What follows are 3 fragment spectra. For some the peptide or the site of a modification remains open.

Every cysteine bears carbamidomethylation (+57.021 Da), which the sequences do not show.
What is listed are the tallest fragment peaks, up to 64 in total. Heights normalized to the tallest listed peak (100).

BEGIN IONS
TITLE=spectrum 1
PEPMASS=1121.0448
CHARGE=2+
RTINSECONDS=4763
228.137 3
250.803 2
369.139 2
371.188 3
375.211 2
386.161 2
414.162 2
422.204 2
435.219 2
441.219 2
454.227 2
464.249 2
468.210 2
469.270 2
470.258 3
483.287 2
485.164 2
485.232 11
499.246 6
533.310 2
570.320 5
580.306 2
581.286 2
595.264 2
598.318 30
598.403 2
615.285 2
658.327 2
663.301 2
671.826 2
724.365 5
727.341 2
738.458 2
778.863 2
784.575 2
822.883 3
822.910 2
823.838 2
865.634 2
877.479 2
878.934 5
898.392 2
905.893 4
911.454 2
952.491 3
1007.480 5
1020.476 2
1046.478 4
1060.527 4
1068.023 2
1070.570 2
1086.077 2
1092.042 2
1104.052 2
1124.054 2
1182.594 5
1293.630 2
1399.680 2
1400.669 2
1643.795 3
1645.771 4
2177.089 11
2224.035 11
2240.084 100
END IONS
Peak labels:
* 724.365 = y6
* 1399.680 = y12
* 1643.795 = y14 +PF
* 878.934 = y15++ +L
* 1007.480 = y17++ +QE
* 228.137 = b2 +VQ
* 485.232 = b4 +QE
* 598.318 = b5 +L
* 1060.527 = b9
* 468.210 = b4-NH3
* 580.306 = b5-H2O
* 581.286 = b5-NH3
* 570.320 = a5
* 470.258 = int(ENII)
* 499.246 = int(QQEL)
What it could be:
1. VQQELPFM(ox)ATENIIMAM(diox)VK | outside chance, 15%
2. VQQELPFM(ox)ATENIIM(diox)AMVK | outside chance, 10%
3. VQQELPFMATENIIM(diox)AM(ox)VK | outside chance, 5%
Localization is not certain.
Precursor neutral mass: 2240.075 Da

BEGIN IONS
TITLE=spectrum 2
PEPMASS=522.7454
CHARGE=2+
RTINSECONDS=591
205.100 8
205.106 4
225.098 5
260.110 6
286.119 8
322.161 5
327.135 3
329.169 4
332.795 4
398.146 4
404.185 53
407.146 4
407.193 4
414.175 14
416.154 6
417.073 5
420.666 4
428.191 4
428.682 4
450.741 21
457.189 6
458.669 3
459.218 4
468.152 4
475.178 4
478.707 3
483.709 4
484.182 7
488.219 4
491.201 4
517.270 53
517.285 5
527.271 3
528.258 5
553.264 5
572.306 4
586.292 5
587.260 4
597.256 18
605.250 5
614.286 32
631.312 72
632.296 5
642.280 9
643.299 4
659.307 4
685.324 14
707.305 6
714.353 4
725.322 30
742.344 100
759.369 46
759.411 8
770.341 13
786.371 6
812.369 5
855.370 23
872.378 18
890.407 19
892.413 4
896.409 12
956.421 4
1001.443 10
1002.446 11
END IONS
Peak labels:
* 404.185 = y3 +NDR
* 517.270 = y4 +L
* 631.312 = y5 +N
* 759.369 = y6 +Q
* 890.407 = y7 +M
* 286.119 = b3 +AT(-h2o)M
* 414.175 = b4 +Q
* 614.286 = y5-NH3
* 742.344 = y6-NH3
* 956.421 = y8-NH3
* 478.707 = y8-NH3++
What it could be:
1. AT(-h2o)MQNLNDR | probable, 90%
Theoretical neutral mass: 1043.4818 Da | Precursor error: -5.3 ppm | Precursor neutral mass: 1043.476 Da

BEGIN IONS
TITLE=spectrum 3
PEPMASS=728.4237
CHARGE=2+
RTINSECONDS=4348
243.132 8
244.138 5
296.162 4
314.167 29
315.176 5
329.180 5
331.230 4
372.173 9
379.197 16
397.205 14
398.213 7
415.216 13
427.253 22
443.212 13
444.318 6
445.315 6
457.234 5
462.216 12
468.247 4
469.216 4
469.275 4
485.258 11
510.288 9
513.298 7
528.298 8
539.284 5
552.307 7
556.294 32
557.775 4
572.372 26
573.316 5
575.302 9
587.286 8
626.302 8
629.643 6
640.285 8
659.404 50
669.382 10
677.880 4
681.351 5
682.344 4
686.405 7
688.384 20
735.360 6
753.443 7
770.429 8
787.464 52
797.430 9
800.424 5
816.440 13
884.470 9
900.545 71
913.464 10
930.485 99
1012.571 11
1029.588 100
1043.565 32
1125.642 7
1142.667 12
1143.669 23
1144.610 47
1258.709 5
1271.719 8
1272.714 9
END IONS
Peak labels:
* 331.230 = y3 +ALK
* 444.318 = y4 +L
* 572.372 = y5 +Q
* 659.404 = y6 +S
* 787.464 = y7 +Q
* 900.545 = y8 +L
* 1029.588 = y9 +E
* 1142.667 = y10 +I
* 1271.719 = y11 +E
* 314.167 = b3 +ALE
* 427.253 = b4 +I
* 556.294 = b5 +E
* 669.382 = b6 +L
* 797.430 = b7 +Q
* 884.470 = b8 +S
* 770.429 = y7-NH3
* 1012.571 = y9-NH3
* 1125.642 = y10-NH3
* 296.162 = b3-H2O
* 528.298 = a5
* 243.132 = int(LE)
* 329.180 = int(LQS)
* 372.173 = int(EIE)
* 457.234 = int(LQSQ)
* 485.258 = int(LEIE)
* 1272.714 = y11 isotope
What it could be:
1. ALEIELQSQLALK | secure, 99%
Theoretical neutral mass: 1454.8344 Da | Precursor error: -1.1 ppm | Precursor neutral mass: 1454.833 Da

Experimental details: The sample was obtained from Bos taurus. The study follows proteome changes across preimplantation development of bovine embryos produced in vivo in superovulated, inseminated donor cows. Pools of embryos at successive stages (8-12 cell, morula, compact morula, blastocyst in these runs) were compared by label-free spectral counting, with pairwise comparisons between consecutive stages. The proteins underwent trypsin digestion. Instrument used: timsTOF Pro.